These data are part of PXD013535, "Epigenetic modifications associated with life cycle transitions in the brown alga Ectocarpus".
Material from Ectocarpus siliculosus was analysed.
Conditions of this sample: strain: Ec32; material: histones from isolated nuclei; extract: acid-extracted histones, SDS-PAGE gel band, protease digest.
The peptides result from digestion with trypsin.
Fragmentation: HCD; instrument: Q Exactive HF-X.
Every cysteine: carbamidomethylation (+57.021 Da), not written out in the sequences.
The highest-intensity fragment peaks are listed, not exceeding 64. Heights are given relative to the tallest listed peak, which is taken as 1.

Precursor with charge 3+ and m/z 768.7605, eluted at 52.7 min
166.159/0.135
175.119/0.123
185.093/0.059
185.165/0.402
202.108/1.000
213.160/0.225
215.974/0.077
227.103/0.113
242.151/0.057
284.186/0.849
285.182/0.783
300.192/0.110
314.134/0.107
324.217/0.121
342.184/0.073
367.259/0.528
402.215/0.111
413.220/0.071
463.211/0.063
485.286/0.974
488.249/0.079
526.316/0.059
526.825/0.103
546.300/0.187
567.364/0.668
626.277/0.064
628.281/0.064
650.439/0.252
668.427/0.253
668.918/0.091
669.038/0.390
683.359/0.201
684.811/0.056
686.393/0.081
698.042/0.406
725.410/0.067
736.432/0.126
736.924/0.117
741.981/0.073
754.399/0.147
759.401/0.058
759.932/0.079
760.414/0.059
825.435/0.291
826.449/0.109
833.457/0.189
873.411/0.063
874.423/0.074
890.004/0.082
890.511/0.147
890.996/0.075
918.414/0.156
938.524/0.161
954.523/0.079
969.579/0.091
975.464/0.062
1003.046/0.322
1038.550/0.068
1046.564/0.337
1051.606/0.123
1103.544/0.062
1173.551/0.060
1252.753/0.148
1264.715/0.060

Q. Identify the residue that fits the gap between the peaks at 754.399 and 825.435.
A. Spacing 71.036 -> alanine (A), residue mass 71.037.

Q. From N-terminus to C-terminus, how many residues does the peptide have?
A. 22 amino acid residues.

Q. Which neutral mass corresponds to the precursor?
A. Taking the proton mass 1.00728 off the m/z and then multiplying by 3 gives 2303.260 Da.

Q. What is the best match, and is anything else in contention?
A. VISPEIESGKNVLIAAHGNSLR (prob. 99%)

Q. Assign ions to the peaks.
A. y1 175.119; a2 185.165; b2 213.160; b3 300.192; int. SPE 314.134; y6++ 342.184; y8++ 413.220; y5 546.300; y19+++ 669.038; y6 683.359; y20+++ 698.042; y7 754.399; y15-H2O++ 759.932; y8 825.435; y16++ 833.457; y17++ 890.004; y17++ 13C 890.511; y9 938.524; y18++ 954.523; y19++ 1003.046; y20++ 1046.564; y10 1051.606; y12 1264.715